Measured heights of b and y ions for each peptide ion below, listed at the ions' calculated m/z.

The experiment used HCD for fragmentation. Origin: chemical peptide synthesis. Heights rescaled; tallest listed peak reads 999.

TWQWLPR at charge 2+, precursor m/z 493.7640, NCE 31
175.119 302 y1
272.172 335 y2
286.171 15 y4^2
288.134 316 b2
350.200 24 y5^2
385.256 168 y3
416.193 51 b3
443.240 7 y6^2
571.335 535 y4
602.272 17 b4
699.394 999 y5
885.473 23 y6

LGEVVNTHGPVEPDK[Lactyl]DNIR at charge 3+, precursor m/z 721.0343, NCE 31
171.113 658 b2
175.119 291 y1
288.203 76 y2
300.155 999 b3
359.198 191 y5^2
399.224 140 b4
402.246 269 y3
416.712 10 y6^2
454.235 10 b9^2
465.238 487 y7^2
498.292 13 b5
517.273 183 y4
579.293 10 y9^2
612.335 11 b6
616.817 3 b12^2
656.331 32 y11^2
717.389 303 y5
722.857 148 b14^2
724.860 159 y12^2
775.384 21 y13^2
832.405 330 y14^2
832.416 330 y6
850.442 42 b8
880.429 4 b16^2
881.940 317 y15^2
907.463 80 b9
929.469 844 y7
931.474 380 y16^2
937.450 7 b17^2
995.995 119 y17^2
1024.506 585 y18^2
1058.511 248 y8
1103.584 41 b11
1157.580 20 y9
1232.627 121 b12
1254.632 212 y10
1311.654 264 y11
1448.713 32 y12
1549.760 4 y13

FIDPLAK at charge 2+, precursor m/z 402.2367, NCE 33
147.113 214 y1
218.150 499 y2
261.160 62 b2
331.234 114 y3
376.187 42 b3
428.287 999 y4
473.239 9 b4
543.314 240 y5
656.398 117 y6